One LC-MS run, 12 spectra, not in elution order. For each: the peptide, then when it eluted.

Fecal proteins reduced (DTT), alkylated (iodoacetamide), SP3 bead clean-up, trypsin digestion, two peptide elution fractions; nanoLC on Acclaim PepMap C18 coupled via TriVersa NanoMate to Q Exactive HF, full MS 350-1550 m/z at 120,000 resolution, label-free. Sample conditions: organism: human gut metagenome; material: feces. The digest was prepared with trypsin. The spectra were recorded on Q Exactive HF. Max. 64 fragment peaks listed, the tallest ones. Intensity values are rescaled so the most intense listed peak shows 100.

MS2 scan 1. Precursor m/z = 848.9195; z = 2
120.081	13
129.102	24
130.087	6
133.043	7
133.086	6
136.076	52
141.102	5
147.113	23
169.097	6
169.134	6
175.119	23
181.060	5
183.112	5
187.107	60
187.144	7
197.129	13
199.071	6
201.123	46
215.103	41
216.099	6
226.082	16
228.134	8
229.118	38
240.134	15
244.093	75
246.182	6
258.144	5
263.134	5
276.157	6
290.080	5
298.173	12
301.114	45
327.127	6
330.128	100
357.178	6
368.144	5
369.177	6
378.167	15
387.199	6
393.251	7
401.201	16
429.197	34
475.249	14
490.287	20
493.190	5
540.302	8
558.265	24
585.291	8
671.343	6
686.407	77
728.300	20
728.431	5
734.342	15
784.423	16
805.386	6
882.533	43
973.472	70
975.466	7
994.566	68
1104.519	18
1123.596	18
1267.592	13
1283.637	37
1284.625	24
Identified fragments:
175.119	y1 +R
387.199	y3 +PD
558.265	y5 +GN
671.343	y6 +L
784.423	y7 +L
994.566	y9 +PI
1123.596	y10 +E
1283.637	y11 +C(cam)
244.093	b2 +NE
301.114	b3 +G
226.082	b2-H2O
216.099	a2
327.127	internal-NPD
133.043	imm(C(cam))
1284.625	y11 M+1
Proposed peptides:
  NEGIC(cam)EPILLGNPDR (0.99)
Retention time: 83.6 min

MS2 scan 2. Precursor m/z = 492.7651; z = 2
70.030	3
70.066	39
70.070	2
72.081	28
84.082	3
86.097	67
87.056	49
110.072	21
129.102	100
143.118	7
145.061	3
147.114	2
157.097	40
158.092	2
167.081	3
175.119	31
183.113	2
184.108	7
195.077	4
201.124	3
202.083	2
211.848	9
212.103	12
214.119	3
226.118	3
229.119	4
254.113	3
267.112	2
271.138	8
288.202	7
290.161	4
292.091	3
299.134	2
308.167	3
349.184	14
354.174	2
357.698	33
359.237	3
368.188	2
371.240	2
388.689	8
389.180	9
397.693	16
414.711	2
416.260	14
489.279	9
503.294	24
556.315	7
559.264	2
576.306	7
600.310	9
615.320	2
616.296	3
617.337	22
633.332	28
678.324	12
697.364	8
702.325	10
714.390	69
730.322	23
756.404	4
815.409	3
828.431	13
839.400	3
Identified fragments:
175.119	y1 +R
288.202	y2 +I
359.237	y3 +A
416.260	y4 +G
503.294	y5 +S
617.337	y6 +N
714.390	y7 +P
357.698	y7^2+
828.431	y8 +N
157.097	b2 +GV
271.138	b3 +N
368.188	b4 +P
158.092	y1-NH3
600.310	y6-NH3
697.364	y7-NH3
349.184	y7-NH3^2+
254.113	b3-NH3
129.102	a2
145.061	internal-SG
184.108	internal-NP-CO
202.083	internal-NS
212.103	internal-NP
214.119	internal-VN
299.134	internal-PNS
70.066	imm(P)
72.081	imm(V)
86.097	imm(L/I)
87.056	imm(N)
Proposed peptides:
  GVNPNSGAIR (0.99)
Retention time: 28.2 min

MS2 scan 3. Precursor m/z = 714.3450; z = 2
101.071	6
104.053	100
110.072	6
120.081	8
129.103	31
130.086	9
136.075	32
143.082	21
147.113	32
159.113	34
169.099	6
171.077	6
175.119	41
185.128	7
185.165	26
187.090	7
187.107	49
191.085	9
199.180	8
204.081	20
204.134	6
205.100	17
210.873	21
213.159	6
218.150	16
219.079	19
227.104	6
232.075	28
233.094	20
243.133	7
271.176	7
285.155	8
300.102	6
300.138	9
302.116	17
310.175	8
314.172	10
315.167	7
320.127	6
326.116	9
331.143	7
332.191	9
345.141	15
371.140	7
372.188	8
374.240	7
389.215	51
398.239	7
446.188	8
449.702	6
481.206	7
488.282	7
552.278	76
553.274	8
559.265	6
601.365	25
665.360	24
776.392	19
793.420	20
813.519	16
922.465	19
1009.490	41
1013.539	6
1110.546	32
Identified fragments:
147.113	y1 +K
218.150	y2 +A
332.191	y3 +N
389.215	y4 +G
552.278	y5 +Y
665.360	y6 +I
793.420	y7 +Q
922.465	y8 +E
1009.490	y9 +S
1110.546	y10 +T
187.107	b2 +VS
129.103	y1-H2O
130.086	y1-NH3
315.167	y3-NH3
372.188	y4-NH3
776.392	y7-NH3
169.099	b2-H2O
300.138	b3-H2O
159.113	a2
191.085	internal-SM-CO
205.100	internal-MT-CO
219.079	internal-SM
233.094	internal-MT
302.116	internal-SMT-H2O
320.127	internal-SMT
345.141	internal-SEQ
446.188	internal-TSEQ
101.071	imm(Q)
104.053	imm(M)
136.075	imm(Y)
553.274	y5 M+1
Proposed peptides:
  VSMTSEQIYGNAK (0.99)
Retention time: 53.7 min

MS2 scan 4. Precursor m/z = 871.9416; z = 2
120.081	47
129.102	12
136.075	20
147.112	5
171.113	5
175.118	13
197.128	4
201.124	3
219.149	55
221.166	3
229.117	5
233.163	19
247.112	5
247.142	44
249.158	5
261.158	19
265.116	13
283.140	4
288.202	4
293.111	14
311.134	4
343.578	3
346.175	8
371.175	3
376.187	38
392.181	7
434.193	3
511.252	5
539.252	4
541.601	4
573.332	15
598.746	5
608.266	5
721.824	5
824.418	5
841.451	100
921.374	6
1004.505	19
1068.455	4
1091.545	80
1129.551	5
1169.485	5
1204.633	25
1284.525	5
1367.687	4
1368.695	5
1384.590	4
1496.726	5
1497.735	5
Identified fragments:
175.118	y1 +R
573.332	y5
841.451	y8 +PGN
1004.505	y9 +Y
1091.545	y10 +S
1204.633	y11 +I
1367.687	y12 +Y
1496.726	y13 +E
247.142	b2 +FV
376.187	b3 +E
539.252	b4 +Y
824.418	y8-NH3
219.149	a2
511.252	a4
201.124	internal-IS
229.117	internal-VE
265.116	internal-EY-CO
293.111	internal-EY
392.181	internal-VEY
120.081	imm(F)
136.075	imm(Y)
1368.695	y12 M+1
1497.735	y13 M+1
Proposed peptides:
  FVEYISYPGNPSLTR (0.99)
Retention time: 86.7 min

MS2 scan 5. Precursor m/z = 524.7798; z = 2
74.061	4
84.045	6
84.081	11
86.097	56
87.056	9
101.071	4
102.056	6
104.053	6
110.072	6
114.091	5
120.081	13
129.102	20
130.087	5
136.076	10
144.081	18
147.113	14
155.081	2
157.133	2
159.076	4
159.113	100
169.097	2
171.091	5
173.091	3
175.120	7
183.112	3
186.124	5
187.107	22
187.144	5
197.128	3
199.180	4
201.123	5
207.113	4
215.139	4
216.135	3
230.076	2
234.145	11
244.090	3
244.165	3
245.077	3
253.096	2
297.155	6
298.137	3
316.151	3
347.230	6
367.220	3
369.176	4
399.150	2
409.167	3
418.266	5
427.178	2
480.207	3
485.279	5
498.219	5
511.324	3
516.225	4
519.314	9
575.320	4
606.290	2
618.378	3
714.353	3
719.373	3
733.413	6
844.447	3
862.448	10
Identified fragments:
147.113	y1 +K
234.145	y2 +S
347.230	y3 +L
418.266	y4 +A
519.314	y5 +T
618.378	y6 +V
733.413	y7 +D
862.448	y8 +E
187.107	b2 +SV
316.151	b3 +E
129.102	y1-H2O
130.087	y1-NH3
216.135	y2-H2O
844.447	y8-H2O
169.097	b2-H2O
298.137	b3-H2O
159.113	a2
155.081	internal-TA-H2O
173.091	internal-TA
183.112	internal-VT-H2O
201.123	internal-VT
245.077	internal-ED
74.061	imm(T)
84.045	imm(E-H2O)
84.081	imm(K-NH3)
86.097	imm(L/I)
102.056	imm(E)
Proposed peptides:
  SVEDVTALSK (0.99)
Retention time: 48.3 min

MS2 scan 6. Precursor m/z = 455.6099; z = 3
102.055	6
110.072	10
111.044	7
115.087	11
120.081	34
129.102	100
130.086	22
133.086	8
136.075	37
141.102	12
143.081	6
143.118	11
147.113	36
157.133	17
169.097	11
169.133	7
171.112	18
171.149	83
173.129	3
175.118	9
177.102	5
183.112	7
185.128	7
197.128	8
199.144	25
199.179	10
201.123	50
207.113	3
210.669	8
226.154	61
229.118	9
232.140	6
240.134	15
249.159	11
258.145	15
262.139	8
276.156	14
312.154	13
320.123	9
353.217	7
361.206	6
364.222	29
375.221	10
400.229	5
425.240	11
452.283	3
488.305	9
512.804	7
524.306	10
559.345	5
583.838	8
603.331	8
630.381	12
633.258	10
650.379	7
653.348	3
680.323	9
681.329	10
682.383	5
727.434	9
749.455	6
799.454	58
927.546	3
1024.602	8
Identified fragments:
147.113	y1 +K
276.156	y2 +E
375.221	y3 +V
488.305	y4 +I
603.331	y5 +D
799.454	y7 +PV
400.229	y7^2+
927.546	y8 +K
1024.602	y9 +P
512.804	y9^2+
583.838	y11^2+ +AA
199.144	b2 +VV
129.102	y1-H2O
130.086	y1-NH3
258.145	y2-H2O
171.149	a2
240.134	internal-AAP
312.154	internal-PVD
425.240	internal-PVDI
524.306	internal-PVDIV
650.379	internal-PKPVDI
653.348	internal-PVDIVE
102.055	imm(E)
Proposed peptides:
  VVAAPKPVDIVEK (0.99)
Retention time: 60.0 min

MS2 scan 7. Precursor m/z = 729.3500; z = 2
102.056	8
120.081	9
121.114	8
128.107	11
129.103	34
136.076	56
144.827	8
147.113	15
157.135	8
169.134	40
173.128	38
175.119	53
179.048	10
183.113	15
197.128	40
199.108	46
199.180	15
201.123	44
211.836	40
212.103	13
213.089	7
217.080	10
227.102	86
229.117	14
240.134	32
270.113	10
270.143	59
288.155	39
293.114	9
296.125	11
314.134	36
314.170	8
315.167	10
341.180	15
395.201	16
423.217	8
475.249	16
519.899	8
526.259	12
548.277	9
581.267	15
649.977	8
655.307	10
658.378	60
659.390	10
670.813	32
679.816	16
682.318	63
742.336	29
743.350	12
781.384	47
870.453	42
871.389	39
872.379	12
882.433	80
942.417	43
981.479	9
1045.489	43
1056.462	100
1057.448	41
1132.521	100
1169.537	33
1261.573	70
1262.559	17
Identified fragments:
175.119	y1 +R
395.201	y3 +GY
581.267	y5 +GE
682.318	y6 +T
781.384	y7 +V
882.433	y8 +T
1045.489	y9 +Y
1132.521	y10 +S
1261.573	y11 +E
679.816	y12^2+ +P
197.128	b2 +VP
670.813	y12-H2O^2+
169.134	a2
296.125	internal-PES-H2O
314.134	internal-PES
102.056	imm(E)
136.076	imm(Y)
1262.559	y11 M+1
Proposed peptides:
  VPESYTVTGEGYR (0.99)
Retention time: 54.1 min

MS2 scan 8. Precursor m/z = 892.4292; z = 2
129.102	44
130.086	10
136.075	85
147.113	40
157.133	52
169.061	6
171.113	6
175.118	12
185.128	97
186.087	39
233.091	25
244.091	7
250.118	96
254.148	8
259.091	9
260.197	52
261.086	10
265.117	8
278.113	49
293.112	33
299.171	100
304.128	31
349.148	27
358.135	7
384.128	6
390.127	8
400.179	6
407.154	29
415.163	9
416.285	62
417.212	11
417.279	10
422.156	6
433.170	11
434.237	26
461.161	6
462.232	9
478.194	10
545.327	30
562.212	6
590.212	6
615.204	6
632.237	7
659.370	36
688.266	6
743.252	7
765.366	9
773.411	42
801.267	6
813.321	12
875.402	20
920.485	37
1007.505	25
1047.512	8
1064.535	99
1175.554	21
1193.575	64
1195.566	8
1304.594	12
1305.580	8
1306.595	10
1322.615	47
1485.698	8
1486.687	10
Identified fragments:
147.113	y1 +K
260.197	y2 +L
416.285	y4 +GV
545.327	y5 +E
659.370	y6 +N
773.411	y7 +N
920.485	y8 +F
1007.505	y9 +S
1064.535	y10 +G
1193.575	y11 +E
1322.615	y12 +E
1485.698	y13 +Y
185.128	b2 +IA
299.171	b3 +N
462.232	b4 +Y
129.102	y1-H2O
130.086	y1-NH3
1047.512	y10-NH3
1175.554	y11-H2O
1304.594	y12-H2O
1305.580	y12-NH3
157.133	a2
434.237	a4
186.087	internal-AN
244.091	internal-NE
250.118	internal-NY-CO
259.091	internal-EE
265.117	internal-YE-CO
278.113	internal-NY
293.112	internal-YE
349.148	internal-ANY
358.135	internal-NNE
400.179	internal-NEGV
407.154	internal-NYE
422.156	internal-YEE
478.194	internal-ANYE
136.075	imm(Y)
1306.595	y12-NH3 M+1
1486.687	y13 M+1
Proposed peptides:
  IANYEEGSFNNEGVLK (0.99)
Retention time: 70.4 min

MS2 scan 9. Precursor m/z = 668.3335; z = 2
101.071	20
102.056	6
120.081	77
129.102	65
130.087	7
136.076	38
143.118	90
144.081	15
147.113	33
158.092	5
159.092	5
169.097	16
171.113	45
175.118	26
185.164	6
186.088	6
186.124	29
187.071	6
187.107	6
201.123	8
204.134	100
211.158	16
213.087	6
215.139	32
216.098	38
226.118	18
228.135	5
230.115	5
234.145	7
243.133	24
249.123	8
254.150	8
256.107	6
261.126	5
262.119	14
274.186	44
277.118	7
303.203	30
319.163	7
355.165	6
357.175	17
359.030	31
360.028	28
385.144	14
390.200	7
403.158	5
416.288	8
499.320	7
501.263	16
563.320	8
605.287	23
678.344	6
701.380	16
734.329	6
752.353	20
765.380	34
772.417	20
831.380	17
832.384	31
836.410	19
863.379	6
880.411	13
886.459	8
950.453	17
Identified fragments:
147.113	y1 +K
204.134	y2 +G
303.203	y3 +V
416.288	y4 +L
563.320	y5 +M(ox)
678.344	y6 +D
765.380	y7 +S
836.410	y8 +A
950.453	y9 +N
171.113	b2 +GI
129.102	y1-H2O
130.087	y1-NH3
186.124	y2-H2O
187.107	y2-NH3
499.320	y5-CH4SO
701.380	y7-CH4SO
772.417	y8-CH4SO
886.459	y9-CH4SO
254.150	b3-H2O
143.118	a2
Proposed peptides:
  GITNNASDM(ox)LVGK (0.99)
Retention time: 48.5 min

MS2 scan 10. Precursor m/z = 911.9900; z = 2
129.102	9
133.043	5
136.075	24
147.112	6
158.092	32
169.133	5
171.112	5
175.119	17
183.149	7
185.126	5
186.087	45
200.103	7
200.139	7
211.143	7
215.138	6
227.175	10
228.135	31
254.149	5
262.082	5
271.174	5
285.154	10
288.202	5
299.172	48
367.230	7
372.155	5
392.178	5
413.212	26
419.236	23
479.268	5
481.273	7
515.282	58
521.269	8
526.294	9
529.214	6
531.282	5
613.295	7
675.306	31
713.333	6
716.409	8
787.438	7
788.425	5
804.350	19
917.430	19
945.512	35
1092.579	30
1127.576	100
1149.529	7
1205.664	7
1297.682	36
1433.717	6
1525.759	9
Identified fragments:
147.112	y1 +K
515.282	y5
675.306	y6 +C(cam)
804.350	y7 +E
917.430	y8 +I
1127.576	y10 +PI
1297.682	y12 +GL
186.087	b2 +NA
299.172	b3 +I
413.212	b4 +N
526.294	b5 +I
129.102	y1-H2O
200.139	y2-H2O
158.092	a2
271.174	a3
171.112	internal-IG
183.149	internal-LP-CO
185.126	internal-AI
211.143	internal-LP
227.175	internal-II
228.135	internal-IN
285.154	internal-NIG
613.295	internal-PIIEC(cam)
133.043	imm(C(cam))
Proposed peptides:
  NAINIGLPIIEC(cam)PEAAK (0.99)
Retention time: 106.6 min

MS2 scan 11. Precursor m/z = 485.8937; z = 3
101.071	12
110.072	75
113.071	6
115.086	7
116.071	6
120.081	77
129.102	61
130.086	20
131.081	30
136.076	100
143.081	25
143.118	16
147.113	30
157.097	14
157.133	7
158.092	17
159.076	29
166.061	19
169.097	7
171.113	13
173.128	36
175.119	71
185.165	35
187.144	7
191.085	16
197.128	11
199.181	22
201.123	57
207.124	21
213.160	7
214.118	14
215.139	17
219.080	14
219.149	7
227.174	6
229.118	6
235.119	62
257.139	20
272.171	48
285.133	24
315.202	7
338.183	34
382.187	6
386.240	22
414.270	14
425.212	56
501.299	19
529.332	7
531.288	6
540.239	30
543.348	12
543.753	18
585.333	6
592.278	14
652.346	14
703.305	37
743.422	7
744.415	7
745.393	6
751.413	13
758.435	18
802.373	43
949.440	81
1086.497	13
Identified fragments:
175.119	y1 +R
338.183	y2 +Y
425.212	y3 +S
540.239	y4 +D
703.305	y5 +Y
802.373	y6 +V
949.440	y7 +F
1086.497	y8 +H
543.753	y8^2+
592.278	y9^2+ +P
159.076	b2 +TG
158.092	y1-NH3
131.081	a2
207.124	internal-PH-CO
235.119	internal-PH
257.139	internal-HF-CO
285.133	internal-HF
382.187	internal-PHF
110.072	imm(H)
120.081	imm(F)
136.076	imm(Y)
Proposed peptides:
  TGNPHFVYDSYR (0.99)
Retention time: 56.2 min

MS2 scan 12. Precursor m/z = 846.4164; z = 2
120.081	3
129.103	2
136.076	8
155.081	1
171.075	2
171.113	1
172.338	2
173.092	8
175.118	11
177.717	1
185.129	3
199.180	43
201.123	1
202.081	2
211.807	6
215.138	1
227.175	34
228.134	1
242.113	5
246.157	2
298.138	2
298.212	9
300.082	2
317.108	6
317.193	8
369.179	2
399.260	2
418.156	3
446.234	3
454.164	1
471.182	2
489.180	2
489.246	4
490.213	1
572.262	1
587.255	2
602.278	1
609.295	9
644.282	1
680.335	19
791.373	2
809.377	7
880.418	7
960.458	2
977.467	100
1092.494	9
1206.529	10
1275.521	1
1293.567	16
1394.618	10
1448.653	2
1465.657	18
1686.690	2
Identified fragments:
175.118	y1 +R
246.157	y2 +A
317.193	y3 +A
446.234	y4 +E
609.295	y5 +Y
680.335	y6 +A
809.377	y7 +E
880.418	y8 +A
977.467	y9 +P
1092.494	y10 +D
1206.529	y11 +N
1293.567	y12 +S
1394.618	y13 +T
1465.657	y14 +A
227.175	b2 +II
298.212	b3 +A
399.260	b4 +T
791.373	y7-H2O
199.180	a2
155.081	internal-AT-H2O
173.092	internal-AT
185.129	internal-IA
202.081	internal-SN
298.138	internal-PAE
317.108	internal-SND
369.179	internal-PAEA
418.156	internal-TSND
136.076	imm(Y)
Proposed peptides:
  IIATSNDPAEAYEAAR (0.99)
Retention time: 62.1 min